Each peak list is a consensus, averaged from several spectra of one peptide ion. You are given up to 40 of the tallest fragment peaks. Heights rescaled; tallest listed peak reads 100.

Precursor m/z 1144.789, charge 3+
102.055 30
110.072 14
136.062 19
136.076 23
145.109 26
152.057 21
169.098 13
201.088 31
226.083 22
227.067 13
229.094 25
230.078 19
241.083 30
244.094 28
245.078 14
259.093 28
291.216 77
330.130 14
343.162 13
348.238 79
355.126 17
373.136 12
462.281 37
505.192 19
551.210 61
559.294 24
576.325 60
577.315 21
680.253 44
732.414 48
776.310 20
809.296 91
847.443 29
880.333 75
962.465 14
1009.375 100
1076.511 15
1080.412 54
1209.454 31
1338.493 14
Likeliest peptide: [iTRAQ4plex]-MC[Carbamidomethyl]DEEAEAEENVEMDGEEDNDDGVNNGK[iTRAQ4plex] [secure, 99%]
Modified residues: an iTRAQ 4-plex tag on the N-terminus, carbamidomethylation on C2 and an iTRAQ 4-plex tag on K28; Chemical formula: C127[13C]6H206N36[15N]2O62S3; Calculated monoisotopic mass: 3431.3439 Da; Intensity explained: 89%; Bond coverage: 16 of 27
Ions assigned: 102.055: imm. E | 145.109: intact tag | 201.088: internal EA | 226.083: internal EN-H2O | 227.067: internal DE-H2O | 229.094: internal NN | 230.078: internal DN | 241.083: internal EE-H2O | 244.094: internal EN | 245.078: internal DE | 259.093: internal EE | 291.216: y(1) | 330.130: internal EEA | 343.162: internal ENV | 348.238: y(2) | 355.126: internal EEN-H2O | 373.136: internal EEN | 462.281: y(3) | 551.210: b(3) | 559.294: y(4)-NH3 | 576.325: y(4) | 680.253: b(4) | 732.414: y(6) | 809.296: b(5) | 847.443: y(7) | 880.333: b(6) | 962.465: y(8) | 1009.375: b(7) | 1076.511: y(9) | 1080.412: b(8) | 1209.454: b(9) | 1338.493: b(10)

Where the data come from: Sample origin: Plasmodium falciparum. The spectra were recorded with HCD fragmentation.